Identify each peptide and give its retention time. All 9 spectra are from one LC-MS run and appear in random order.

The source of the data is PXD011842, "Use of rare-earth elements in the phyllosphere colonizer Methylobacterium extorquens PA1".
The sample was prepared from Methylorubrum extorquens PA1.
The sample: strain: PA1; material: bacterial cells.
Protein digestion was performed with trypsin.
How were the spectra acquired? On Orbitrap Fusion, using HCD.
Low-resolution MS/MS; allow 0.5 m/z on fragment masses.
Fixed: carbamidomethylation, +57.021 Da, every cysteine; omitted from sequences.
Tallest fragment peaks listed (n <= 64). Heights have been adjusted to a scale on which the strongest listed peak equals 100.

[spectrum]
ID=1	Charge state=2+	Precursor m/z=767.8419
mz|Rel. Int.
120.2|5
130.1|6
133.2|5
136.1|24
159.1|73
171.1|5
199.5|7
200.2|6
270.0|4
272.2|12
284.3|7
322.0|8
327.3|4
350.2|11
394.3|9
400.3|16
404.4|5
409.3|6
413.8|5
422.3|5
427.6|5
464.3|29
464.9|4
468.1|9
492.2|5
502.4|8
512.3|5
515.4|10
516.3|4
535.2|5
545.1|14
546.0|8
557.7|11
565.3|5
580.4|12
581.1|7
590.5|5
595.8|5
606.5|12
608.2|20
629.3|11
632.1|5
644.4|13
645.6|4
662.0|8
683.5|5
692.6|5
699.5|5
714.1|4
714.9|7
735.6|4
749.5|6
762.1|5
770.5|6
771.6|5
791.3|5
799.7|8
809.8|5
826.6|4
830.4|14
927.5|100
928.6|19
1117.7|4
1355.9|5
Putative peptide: [Gln->pyro-Glu]-QFYWPWEDQPR (prob. 99%)
Assigned peaks: 120.2 imm F, 136.1 imm Y, 159.1 imm W, 272.2 y2, 394.3 a3, 400.3 y3, 422.3 b3, 464.3 y7²⁺, 515.4 y4, 516.3 y4 13C, 557.7 y8²⁺, 580.4 a4, 608.2 b4, 644.4 y5, 645.6 y5 13C, 830.4 y6, 927.5 y7, 928.6 y7 13C
Eluted at 108.1 min

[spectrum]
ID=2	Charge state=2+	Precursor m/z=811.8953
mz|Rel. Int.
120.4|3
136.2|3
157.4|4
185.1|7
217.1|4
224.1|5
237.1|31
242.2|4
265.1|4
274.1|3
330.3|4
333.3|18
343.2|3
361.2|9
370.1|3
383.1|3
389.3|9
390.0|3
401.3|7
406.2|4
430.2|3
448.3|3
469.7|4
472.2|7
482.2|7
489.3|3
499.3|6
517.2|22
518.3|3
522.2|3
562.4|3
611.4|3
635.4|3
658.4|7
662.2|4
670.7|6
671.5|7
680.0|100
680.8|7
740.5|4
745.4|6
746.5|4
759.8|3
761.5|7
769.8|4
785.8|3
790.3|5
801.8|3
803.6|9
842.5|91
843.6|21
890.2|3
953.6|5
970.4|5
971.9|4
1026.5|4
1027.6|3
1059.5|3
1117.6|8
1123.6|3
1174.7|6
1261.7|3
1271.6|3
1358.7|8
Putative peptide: TYPSGFQPSPIDGTR (prob. 99%)
Assigned peaks: 136.2 imm Y, 237.1 a2, 265.1 b2, 333.3 y3, 430.2 y4-H2O, 448.3 y4, 635.4 b6-H2O, 658.4 y6, 680.0 y13²⁺, 745.4 y7, 746.5 y7 13C, 761.5 y14²⁺, 842.5 y8, 843.6 y8 13C, 953.6 y9-NH3, 1117.6 y10, 1174.7 y11, 1261.7 y12, 1358.7 y13
Eluted at 53.0 min

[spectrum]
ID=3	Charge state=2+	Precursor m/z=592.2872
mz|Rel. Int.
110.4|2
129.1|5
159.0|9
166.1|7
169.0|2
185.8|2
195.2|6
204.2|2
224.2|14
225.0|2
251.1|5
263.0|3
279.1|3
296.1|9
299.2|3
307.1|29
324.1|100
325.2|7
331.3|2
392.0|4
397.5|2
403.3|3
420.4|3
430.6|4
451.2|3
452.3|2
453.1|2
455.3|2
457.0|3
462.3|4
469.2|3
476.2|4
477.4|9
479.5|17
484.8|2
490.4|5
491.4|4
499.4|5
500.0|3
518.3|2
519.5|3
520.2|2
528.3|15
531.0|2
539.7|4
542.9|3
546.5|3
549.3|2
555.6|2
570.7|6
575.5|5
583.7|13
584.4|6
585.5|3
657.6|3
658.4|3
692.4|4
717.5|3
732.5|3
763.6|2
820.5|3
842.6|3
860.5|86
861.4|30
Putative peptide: WHPGTNVGMGK (prob. 99%)
Assigned peaks: 129.1 y1-H2O, 204.2 y2, 296.1 a2, 307.1 b2-NH3, 324.1 b2, 403.3 b3-H2O, 860.5 y9, 861.4 y9 13C
Eluted at 25.9 min

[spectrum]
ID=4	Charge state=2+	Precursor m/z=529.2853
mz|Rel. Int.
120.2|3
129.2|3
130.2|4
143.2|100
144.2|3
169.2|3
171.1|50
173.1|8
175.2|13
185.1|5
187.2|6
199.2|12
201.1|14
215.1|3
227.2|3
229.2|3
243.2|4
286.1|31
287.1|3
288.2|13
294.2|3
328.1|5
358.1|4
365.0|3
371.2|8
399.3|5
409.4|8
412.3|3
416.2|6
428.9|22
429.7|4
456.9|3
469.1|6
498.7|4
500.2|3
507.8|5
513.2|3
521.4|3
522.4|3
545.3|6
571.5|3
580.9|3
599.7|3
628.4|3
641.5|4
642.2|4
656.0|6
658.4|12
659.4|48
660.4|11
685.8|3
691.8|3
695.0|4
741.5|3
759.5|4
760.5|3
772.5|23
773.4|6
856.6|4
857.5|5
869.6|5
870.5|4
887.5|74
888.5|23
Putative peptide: AVDLENQLR (prob. 99%)
Assigned peaks: 143.2 a2, 171.1 b2, 175.2 y1, 286.1 b3, 288.2 y2, 416.2 y3, 659.4 y5, 660.4 y5 13C, 772.5 y6, 773.4 y6 13C, 869.6 y7-H2O, 887.5 y7, 888.5 y7 13C
Eluted at 41.3 min

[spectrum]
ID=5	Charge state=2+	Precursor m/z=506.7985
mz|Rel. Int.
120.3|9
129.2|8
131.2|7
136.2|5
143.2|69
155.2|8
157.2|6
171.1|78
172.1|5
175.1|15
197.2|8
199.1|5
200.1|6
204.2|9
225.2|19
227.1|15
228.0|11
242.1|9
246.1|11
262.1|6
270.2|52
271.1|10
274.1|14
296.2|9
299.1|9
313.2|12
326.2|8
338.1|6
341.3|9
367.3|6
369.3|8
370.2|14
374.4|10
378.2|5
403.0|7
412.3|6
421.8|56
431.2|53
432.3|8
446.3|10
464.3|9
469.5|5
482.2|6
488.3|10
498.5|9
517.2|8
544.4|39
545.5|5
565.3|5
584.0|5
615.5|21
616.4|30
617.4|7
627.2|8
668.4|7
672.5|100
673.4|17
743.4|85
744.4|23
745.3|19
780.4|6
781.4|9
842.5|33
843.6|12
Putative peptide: GIVAGALGQAR (prob. 99%)
Assigned peaks: 143.2 a2, 157.2 y1-H2O, 171.1 b2, 175.1 y1, 242.1 a3, 246.1 y2, 270.2 b3, 313.2 a4, 341.3 b4, 421.8 y9²⁺, 431.2 y4, 432.3 y4 13C, 544.4 y5, 545.5 y5 13C, 615.5 y6, 672.5 y7, 673.4 y7 13C, 743.4 y8, 744.4 y8 13C, 842.5 y9, 843.6 y9 13C
Eluted at 38.5 min

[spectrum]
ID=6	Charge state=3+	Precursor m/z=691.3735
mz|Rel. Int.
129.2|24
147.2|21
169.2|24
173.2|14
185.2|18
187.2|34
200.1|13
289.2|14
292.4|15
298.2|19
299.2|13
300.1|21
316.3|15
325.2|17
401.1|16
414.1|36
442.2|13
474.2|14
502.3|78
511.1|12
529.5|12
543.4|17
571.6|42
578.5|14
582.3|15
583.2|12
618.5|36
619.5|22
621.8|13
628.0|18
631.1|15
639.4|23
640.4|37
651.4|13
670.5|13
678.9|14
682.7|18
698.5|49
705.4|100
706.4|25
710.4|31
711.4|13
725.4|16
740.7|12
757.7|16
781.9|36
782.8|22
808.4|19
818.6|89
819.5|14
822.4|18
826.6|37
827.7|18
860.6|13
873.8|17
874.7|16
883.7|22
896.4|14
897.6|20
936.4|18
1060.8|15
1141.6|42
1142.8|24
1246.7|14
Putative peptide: FRVVPVQGEEILSAEEAAK (prob. 99%)
Assigned peaks: 129.2 y1-H2O, 147.2 y1, 289.2 y3, 414.1 b7²⁺, 502.3 b4, 571.6 b10²⁺, 618.5 y6, 628.0 b11²⁺, 698.5 b6, 705.4 y7, 706.4 y7 13C, 818.6 y8, 819.5 y8 13C, 826.6 b7, 827.7 b7 13C, 883.7 b8, 1060.8 y10, 1141.6 b10, 1246.7 y12
Eluted at 64.6 min

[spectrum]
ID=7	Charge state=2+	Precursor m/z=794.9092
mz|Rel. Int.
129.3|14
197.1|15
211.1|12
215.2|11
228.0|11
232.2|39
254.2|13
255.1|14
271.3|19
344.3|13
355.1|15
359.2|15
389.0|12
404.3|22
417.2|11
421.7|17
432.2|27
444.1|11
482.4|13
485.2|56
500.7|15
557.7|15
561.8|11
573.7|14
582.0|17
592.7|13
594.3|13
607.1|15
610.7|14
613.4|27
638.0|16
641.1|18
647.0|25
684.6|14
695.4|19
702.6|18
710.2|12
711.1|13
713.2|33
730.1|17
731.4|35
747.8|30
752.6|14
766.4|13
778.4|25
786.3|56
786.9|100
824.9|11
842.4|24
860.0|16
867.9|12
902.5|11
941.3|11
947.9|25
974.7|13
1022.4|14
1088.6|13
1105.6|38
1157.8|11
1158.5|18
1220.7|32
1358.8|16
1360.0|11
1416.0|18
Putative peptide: NRVDYVPIAEAEGR (prob. 99%)
Assigned peaks: 215.2 y2-NH3, 232.2 y2, 254.2 b2-NH3, 271.3 b2, 421.7 y8²⁺, 432.2 y4, 485.2 b4, 786.3 prec-H2O²⁺, 842.4 y8
Eluted at 42.4 min

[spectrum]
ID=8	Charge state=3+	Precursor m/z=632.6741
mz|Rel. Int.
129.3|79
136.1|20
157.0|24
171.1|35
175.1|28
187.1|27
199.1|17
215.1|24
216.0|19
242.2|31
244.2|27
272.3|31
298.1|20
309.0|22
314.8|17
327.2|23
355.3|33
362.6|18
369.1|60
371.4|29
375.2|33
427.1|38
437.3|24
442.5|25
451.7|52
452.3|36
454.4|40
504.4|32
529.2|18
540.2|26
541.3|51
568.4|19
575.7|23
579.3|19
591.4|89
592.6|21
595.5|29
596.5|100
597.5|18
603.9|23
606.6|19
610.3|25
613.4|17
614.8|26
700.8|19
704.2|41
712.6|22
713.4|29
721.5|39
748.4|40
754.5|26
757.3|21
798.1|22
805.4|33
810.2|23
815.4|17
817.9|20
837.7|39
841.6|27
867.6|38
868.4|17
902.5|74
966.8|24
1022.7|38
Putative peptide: LKLVPGAEADPTLSEAER (prob. 99%)
Assigned peaks: 175.1 y1, 242.2 b2, 355.3 b3, 375.2 y3, 437.3 b4-NH3, 454.4 b4, 504.4 y4, 591.4 y5 or b6-NH3, 805.4 y7, 902.5 y8
Eluted at 52.8 min

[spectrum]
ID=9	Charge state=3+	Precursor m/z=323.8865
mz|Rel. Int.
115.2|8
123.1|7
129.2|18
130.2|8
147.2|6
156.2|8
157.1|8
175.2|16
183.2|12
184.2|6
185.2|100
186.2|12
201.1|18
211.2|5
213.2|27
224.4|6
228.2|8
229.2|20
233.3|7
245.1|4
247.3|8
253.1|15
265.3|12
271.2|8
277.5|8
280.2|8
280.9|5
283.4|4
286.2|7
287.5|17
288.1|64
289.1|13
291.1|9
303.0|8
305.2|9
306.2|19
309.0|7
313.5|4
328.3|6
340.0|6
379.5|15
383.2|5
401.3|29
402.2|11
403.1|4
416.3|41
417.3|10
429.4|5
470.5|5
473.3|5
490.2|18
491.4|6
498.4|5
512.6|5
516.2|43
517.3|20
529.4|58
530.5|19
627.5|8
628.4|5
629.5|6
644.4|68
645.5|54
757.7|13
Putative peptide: IVLDILRK (prob. 99%)
Assigned peaks: 147.2 y1, 185.2 a2, 213.2 b2, 265.3 y4²⁺, 379.5 y6²⁺, 416.3 y3, 417.3 y3 13C, 529.4 y4, 530.5 y4 13C, 644.4 y5
Eluted at 50.6 min